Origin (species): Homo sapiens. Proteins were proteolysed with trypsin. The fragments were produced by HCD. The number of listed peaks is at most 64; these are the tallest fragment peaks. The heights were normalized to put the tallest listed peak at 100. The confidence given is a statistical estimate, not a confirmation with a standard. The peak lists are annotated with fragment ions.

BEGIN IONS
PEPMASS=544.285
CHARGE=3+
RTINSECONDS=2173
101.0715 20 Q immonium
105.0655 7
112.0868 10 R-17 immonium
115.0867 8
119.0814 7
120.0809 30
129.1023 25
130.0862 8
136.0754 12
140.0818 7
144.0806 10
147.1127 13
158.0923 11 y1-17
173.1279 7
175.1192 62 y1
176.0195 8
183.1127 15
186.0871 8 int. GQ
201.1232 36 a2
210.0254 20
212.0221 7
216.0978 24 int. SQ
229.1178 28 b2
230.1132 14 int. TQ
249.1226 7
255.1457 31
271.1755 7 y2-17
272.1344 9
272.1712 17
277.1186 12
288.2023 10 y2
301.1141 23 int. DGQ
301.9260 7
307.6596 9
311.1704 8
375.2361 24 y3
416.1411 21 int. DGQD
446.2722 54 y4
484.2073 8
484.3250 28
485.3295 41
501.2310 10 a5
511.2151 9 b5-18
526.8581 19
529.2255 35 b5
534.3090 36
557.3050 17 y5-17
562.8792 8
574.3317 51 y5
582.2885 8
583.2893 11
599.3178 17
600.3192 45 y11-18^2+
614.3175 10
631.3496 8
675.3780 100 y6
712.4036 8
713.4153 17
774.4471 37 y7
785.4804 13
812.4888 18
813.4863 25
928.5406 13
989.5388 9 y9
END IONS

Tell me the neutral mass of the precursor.
1629.833 Da, which is the difference m/z − 1.00728 multiplied by 3.

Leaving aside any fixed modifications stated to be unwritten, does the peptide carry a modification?
Nope.

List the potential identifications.
IDGQDISQVTQASLR, probability 99%